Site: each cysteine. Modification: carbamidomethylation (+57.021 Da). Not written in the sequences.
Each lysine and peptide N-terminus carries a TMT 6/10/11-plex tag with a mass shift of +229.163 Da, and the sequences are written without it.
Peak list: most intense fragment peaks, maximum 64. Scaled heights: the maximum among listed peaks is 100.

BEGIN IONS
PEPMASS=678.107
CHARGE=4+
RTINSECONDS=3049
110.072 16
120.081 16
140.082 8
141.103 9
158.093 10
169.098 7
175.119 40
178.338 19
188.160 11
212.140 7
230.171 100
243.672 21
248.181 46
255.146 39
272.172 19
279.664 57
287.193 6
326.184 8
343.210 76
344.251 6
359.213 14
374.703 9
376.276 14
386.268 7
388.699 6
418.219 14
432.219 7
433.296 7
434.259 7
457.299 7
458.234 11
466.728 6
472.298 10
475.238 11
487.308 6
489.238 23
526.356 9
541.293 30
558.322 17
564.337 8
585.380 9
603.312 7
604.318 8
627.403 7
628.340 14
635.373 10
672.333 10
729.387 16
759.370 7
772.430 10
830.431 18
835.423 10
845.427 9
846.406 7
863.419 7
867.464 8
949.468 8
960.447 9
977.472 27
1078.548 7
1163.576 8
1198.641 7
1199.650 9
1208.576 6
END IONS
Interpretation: RGDMSSNPAKETFTTGLDAPR, probability 99%
Monoisotopic mass: 2708.3958 Da; Explained intensity: 66%; Observed mass: 2708.399 Da; Order not shown by the fragments: G2-D3, M4-S5, P8-E11, T12-F13, G16-L17
Fragment assignments: 120.081 [immonium F] | 141.103 [internal PA-CO] | 158.093 [y1-NH3] | 169.098 [internal PA] | 175.119 [y1] | 230.171 [tag ion] | 255.146 [y2-NH3] | 272.172 [y2] | 279.664 [b3++] | 326.184 [y3-NH3] | 343.210 [y3] | 386.268 [b1] | 388.699 [b5++] | 432.219 [b6++] | 458.234 [y4] | 487.308 [internal KE] | 489.238 [b7++] | 526.356 [internal PAK] | 541.293 [b3-NH3] | 558.322 [b3] | 628.340 [y6] | 672.333 [b4-NH3] | 729.387 [y7] | 759.370 [b5-NH3] | 830.431 [y8] | 835.423 [a6] | 845.427 [b6-H2O] | 846.406 [b6-NH3] | 863.419 [b6] | 949.468 [a7] | 960.447 [b7-NH3] | 977.472 [b7] | 1078.548 [y10]

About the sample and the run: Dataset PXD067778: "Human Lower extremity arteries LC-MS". The specimen is from Homo sapiens. Sample details: material: lower extremity artery. Cleavage enzyme: trypsin. Acquisition: HCD on TripleTOF 5600.